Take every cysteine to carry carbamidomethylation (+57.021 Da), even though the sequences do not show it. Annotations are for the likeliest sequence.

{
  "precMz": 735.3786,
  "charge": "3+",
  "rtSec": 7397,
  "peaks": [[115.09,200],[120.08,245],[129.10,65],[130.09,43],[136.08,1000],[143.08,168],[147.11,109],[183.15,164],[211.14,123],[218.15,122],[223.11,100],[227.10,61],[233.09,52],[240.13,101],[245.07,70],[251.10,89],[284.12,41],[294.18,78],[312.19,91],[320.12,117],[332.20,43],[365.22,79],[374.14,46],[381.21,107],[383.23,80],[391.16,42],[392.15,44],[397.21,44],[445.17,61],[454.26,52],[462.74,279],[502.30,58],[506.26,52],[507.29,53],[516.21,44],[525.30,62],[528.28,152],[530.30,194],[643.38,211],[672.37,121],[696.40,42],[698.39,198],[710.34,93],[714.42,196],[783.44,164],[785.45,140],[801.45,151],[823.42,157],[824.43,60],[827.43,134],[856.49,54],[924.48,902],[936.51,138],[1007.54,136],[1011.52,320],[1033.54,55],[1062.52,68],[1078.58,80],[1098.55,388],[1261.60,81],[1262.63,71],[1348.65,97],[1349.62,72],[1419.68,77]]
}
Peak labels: 136.08 is immonium Y, 924.48 is y8, 1098.55 is y10, 1011.52 is y9, 462.74 is y8 2+, 120.08 is immonium F, 643.38 is int. PLTAFI, 115.09 is a2, 698.39 is y6, 530.30 is int. PLTAF, 143.08 is b2, 183.15 is int. PL-CO, 528.28 is y4, 785.45 is b8, 827.43 is y7, 211.14 is int. PL, 218.15 is y2, 672.37 is b7, 147.11 is y1, 381.21 is y3, 240.13 is b3, 223.11 is int. SY-CO, 1348.65 is y12, 710.34 is y13 2+, 312.19 is int. PLT, 251.10 is int. SY, 1261.60 is y11, 383.23 is int. APLT, 294.18 is int. PLT-H2O, 1419.68 is y13, 1262.63 is b13-H2O, 129.10 is y1-H2O, 525.30 is b6, 227.10 is int. PE, 856.49 is b9, 507.29 is b6-H2O, 506.26 is y9 2+, 454.26 is b5, 233.09 is int. SY-H2O, 397.21 is int. PEGL, 130.09 is y1-NH3, 332.20 is int. AFI, 284.12 is int. PEG
Best hit: AAPLTAFIASYSSPEGLFYAK (99%)
Modified residues: none | Theoretical neutral mass: 2203.1201 Da | Intensity explained: 78% | Bonds covered: 17 of 20 | Observed mass: 2203.114 Da | Order not shown by the fragments: L4-T5, G16-L17
Likely co-fragmented peptide: EDFAALLEESFAK/2 at m/z 735.36, with 245.07 is b2, 365.22 is y3, 392.15 is b3, 823.42 is y7, 936.51 is y8, 1007.54 is y9, 1078.58 is y10

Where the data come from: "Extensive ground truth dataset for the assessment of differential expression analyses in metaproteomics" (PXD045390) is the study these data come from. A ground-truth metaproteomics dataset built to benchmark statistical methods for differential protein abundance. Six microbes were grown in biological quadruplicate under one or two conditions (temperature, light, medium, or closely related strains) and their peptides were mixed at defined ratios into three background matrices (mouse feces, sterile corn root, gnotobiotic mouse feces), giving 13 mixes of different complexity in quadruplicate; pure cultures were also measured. Digested with trypsin. Instrument: Orbitrap Exploris 480 (fragmentation by HCD).